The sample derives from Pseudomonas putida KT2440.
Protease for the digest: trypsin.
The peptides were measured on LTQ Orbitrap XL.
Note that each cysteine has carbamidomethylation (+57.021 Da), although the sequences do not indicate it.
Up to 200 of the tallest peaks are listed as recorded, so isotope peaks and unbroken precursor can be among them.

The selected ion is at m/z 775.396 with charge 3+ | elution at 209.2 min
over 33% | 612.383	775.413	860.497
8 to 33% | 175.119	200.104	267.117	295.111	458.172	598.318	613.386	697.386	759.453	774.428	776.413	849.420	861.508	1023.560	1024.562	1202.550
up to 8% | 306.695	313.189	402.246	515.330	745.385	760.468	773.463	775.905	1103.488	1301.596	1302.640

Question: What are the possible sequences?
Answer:
1. MYYFPKGESVVYTFPLGIGR [0.99]

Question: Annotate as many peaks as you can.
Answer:
ion	m/z
y1	175.119
a2	267.117
b2	295.111
y6++	306.695
y4	402.246
b3	458.172
y5	515.330
int. PKGESV	598.318
y6	612.383
y6 isotope	613.386
y7	759.453
y8	860.497
y8 isotope	861.508
y9	1023.560
y9 isotope	1024.562
b9	1103.488
b10	1202.550

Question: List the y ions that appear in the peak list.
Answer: y1, y4, y5, y6, y7, y8 and y9.